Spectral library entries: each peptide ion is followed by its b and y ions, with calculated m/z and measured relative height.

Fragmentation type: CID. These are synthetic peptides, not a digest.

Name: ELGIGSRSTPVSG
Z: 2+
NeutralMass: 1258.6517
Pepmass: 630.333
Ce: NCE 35
m_z: [243.134,262.140,300.155,352.190,357.201,359.193,395.706,400.717,413.239,424.217,451.241,460.240,470.261,480.759,499.767,509.270,547.272,549.301,557.293,565.812,592.817,703.373,713.394,790.405,800.426,847.427,901.474,960.511,998.527,1017.532,1097.595]
int: [5,2,7,2,4,51,9,1,9,9,3,11,4,5,9,17,7,45,14,10,100,8,8,11,6,67,85,6,2,16,16]
ann: ["b2","y3","b3","y7^2","b7^2","y4","y8^2","b8^2","b4","y9^2","b9^2","y5","b5","y10^2","b10^2","y11^2","y6","b11^2","b6","y12^2","b12^2","y7","b7","y8","b8","y9","b9","y10","b10","y11","b11"]

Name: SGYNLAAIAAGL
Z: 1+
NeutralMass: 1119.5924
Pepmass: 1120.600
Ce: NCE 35
m_z: [515.319,535.251,586.356,606.288,677.325,790.409,861.446,932.484,989.505]
int: [2,2,2,4,12,41,45,100,53]
ann: ["y6","b5","y7","b6","b7","b8","b9","b10","b11"]

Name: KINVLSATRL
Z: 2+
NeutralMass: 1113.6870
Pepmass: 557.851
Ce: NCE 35
m_z: [242.186,288.203,328.211,356.229,389.251,414.253,437.261,455.298,460.288,492.303,493.803,547.320,568.382,655.414,660.404,726.451,759.472,827.499,873.515,986.599]
int: [5,2,2,3,6,1,3,14,16,38,3,56,11,5,83,4,24,3,100,50]
ann: ["b2","y2","b6^2","b3","y3","b8^2","y8^2","b4","y4","b9^2","y9^2","y5","b5","b6","y6","b7","y7","b8","y8","y9"]

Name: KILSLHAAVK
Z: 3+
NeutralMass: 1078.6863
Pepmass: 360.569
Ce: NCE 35
m_z: [147.113,242.186,246.181,263.161,317.218,319.703,346.726,355.270,363.219,382.245,388.255,417.763,419.761,442.302,467.298,476.303,525.314,555.386,638.398,692.445,725.430]
int: [5,2,2,6,4,2,9,100,1,3,14,6,23,2,8,25,3,3,1,1,6]
ann: ["y1","b2","y2","y5^2","y3","y6^2","b6^2","b3","y7^2","b7^2","y4","b8^2","y8^2","b4","b9^2","y9^2","y5","b5","y6","b6","y7"]

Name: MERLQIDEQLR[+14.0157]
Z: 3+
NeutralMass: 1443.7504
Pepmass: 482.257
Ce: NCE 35
m_z: [189.135,215.642,261.090,280.164,302.219,329.671,337.677,386.213,394.219,417.191,430.277,443.726,458.248,508.247,514.790,530.276,559.320,572.277,592.841,628.819,657.362,658.334,674.347,771.418,787.431,886.445,1015.488]
int: [7,1,7,1,15,38,14,27,16,4,32,55,3,10,4,6,42,10,46,5,100,47,67,14,21,3,1]
ann: ["y1","y3^2","b2","y4^2","y2","b5^2","y5^2","b6^2","y6^2","b3","y3","b7^2","y7^2","b8^2","y8^2","b4","y4","b9^2","y9^2","b10^2","y10^2","b5","y5","b6","y6","b7","b8"]

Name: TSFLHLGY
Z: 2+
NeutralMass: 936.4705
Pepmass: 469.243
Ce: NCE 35
m_z: [182.081,189.087,239.103,336.155,352.187,375.203,378.706,418.719,449.239,489.246,586.298,602.330,699.382,749.398,756.404,836.430]
int: [26,32,7,5,6,17,37,5,5,14,7,28,9,100,24,8]
ann: ["y1","b2","y2","b3","y3","y6^2","b7^2","y7^2","b4","y4","b5","y5","b6","y6","b7","y7"]

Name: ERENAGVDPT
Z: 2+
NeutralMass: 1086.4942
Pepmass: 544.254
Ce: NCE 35
m_z: [217.118,286.151,332.145,415.194,431.214,436.199,484.725,488.235,529.237,559.272,600.274,657.295,756.363,802.358,871.390,958.459]
int: [54,3,81,2,3,2,4,8,7,4,9,4,100,3,87,3]
ann: ["y2","b2","y3","b3","y4","b8^2","b9^2","y5","b4","y6","b5","b6","b7","y8","b8","y9"]

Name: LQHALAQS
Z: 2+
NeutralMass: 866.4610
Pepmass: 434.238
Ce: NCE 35
m_z: [234.108,242.150,305.146,317.687,377.696,379.209,381.716,418.230,450.246,489.267,563.330,626.326,634.367,762.426]
int: [8,4,12,4,1,3,100,4,4,1,29,4,23,12]
ann: ["y2","b2","y3","b6^2","y7^2","b3","b7^2","y4","b4","y5","b5","y6","b6","b7"]

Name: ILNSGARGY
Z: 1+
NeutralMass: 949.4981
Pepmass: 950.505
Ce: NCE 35
m_z: [341.218,395.204,428.250,466.241,485.272,523.262,556.309,610.294,712.410,724.337,769.432,837.421]
int: [3,6,3,3,3,9,6,22,100,16,21,5]
ann: ["b3","y3","b4","y4","b5","y5","b6","y6","b7","y7","b8","y8"]

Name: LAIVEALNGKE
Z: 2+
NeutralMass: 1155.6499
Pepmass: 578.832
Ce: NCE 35
m_z: [185.128,276.155,298.213,316.174,333.177,380.695,397.281,430.230,447.220,486.772,505.306,522.290,526.324,560.304,597.361,631.341,710.445,760.384,824.488,859.452,881.509,972.536,1009.604,1043.573]
int: [14,5,22,11,16,2,24,14,97,22,32,16,27,100,22,21,32,51,19,41,11,25,35,3]
ann: ["b2","y2","b3","y6^2","y3","y7^2","b4","y8^2","y4","y9^2","b10^2","y10^2","b5","y5","b6","y6","b7","y7","b8","y8","b9","y9","b10","y10"]